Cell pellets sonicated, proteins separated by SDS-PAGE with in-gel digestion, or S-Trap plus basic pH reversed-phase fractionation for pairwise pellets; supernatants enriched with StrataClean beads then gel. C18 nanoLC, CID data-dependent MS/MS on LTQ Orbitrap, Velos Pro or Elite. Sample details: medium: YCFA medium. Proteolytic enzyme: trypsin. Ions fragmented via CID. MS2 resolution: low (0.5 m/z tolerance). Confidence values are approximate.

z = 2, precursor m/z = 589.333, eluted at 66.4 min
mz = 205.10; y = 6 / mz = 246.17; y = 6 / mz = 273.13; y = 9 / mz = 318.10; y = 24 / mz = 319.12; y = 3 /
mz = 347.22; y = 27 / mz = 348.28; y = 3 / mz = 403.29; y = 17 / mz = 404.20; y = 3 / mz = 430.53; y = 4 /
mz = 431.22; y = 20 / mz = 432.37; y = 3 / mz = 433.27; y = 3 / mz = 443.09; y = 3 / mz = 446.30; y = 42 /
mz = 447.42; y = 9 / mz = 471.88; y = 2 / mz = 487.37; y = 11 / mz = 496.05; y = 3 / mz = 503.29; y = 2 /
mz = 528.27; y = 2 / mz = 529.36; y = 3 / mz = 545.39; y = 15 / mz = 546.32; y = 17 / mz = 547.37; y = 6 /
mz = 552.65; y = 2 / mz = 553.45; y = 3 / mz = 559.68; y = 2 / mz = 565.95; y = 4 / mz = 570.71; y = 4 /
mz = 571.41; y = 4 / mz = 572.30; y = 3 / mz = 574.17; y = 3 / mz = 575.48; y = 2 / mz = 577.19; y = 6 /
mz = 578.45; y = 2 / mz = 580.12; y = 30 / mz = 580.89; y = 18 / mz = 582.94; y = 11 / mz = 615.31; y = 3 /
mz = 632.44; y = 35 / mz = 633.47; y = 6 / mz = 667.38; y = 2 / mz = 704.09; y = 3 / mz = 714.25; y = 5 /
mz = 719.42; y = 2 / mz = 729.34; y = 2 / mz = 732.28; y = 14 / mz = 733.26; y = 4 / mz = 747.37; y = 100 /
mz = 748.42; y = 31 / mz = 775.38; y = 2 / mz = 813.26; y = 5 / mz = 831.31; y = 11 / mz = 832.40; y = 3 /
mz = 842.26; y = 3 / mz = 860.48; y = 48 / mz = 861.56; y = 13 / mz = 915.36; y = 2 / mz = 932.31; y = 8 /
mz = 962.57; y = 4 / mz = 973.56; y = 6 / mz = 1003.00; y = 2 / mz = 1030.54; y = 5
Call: FGLIDSVVTAR 99%
Mods: none; Calculated monoisotopic mass: 1176.6503 Da; Share of listed intensity explained: 76%; Bond coverage: 9 of 10; Protein match: ATP-dependent Clp protease proteolytic subunit (clpP, A0A1M6FKU8); Measured neutral mass: 1176.651 Da
Peak identities:
mz = 205.10; y = 6; label = b2 / mz = 246.17; y = 6; label = y2 / mz = 273.13; y = 9; label = y5^2+ / mz = 318.10; y = 24; label = b3 / mz = 319.12; y = 3; label = none /
mz = 347.22; y = 27; label = y3 / mz = 348.28; y = 3; label = none / mz = 403.29; y = 17; label = a4 / mz = 404.20; y = 3; label = none / mz = 430.53; y = 4; label = none /
mz = 431.22; y = 20; label = b4 / mz = 432.37; y = 3; label = b4 13C / mz = 433.27; y = 3; label = none / mz = 443.09; y = 3; label = none / mz = 446.30; y = 42; label = y4 /
mz = 447.42; y = 9; label = y4 13C / mz = 471.88; y = 2; label = none / mz = 487.37; y = 11; label = y9^2+ / mz = 496.05; y = 3; label = none / mz = 503.29; y = 2; label = none /
mz = 528.27; y = 2; label = none / mz = 529.36; y = 3; label = none / mz = 545.39; y = 15; label = y5 / mz = 546.32; y = 17; label = b5 / mz = 547.37; y = 6; label = b5 13C /
mz = 552.65; y = 2; label = none / mz = 553.45; y = 3; label = none / mz = 559.68; y = 2; label = none / mz = 565.95; y = 4; label = none / mz = 570.71; y = 4; label = none /
mz = 571.41; y = 4; label = none / mz = 572.30; y = 3; label = none / mz = 574.17; y = 3; label = none / mz = 575.48; y = 2; label = none / mz = 577.19; y = 6; label = none /
mz = 578.45; y = 2; label = none / mz = 580.12; y = 30; label = precursor-18^2+ / mz = 580.89; y = 18; label = none / mz = 582.94; y = 11; label = none / mz = 615.31; y = 3; label = none /
mz = 632.44; y = 35; label = y6 / mz = 633.47; y = 6; label = none / mz = 667.38; y = 2; label = none / mz = 704.09; y = 3; label = none / mz = 714.25; y = 5; label = none /
mz = 719.42; y = 2; label = none / mz = 729.34; y = 2; label = y7-18 / mz = 732.28; y = 14; label = b7 / mz = 733.26; y = 4; label = b7 13C / mz = 747.37; y = 100; label = y7 /
mz = 748.42; y = 31; label = y7 13C / mz = 775.38; y = 2; label = none / mz = 813.26; y = 5; label = none / mz = 831.31; y = 11; label = none / mz = 832.40; y = 3; label = none /
mz = 842.26; y = 3; label = none / mz = 860.48; y = 48; label = y8 / mz = 861.56; y = 13; label = y8 13C / mz = 915.36; y = 2; label = none / mz = 932.31; y = 8; label = none /
mz = 962.57; y = 4; label = none / mz = 973.56; y = 6; label = y9 / mz = 1003.00; y = 2; label = none / mz = 1030.54; y = 5; label = y10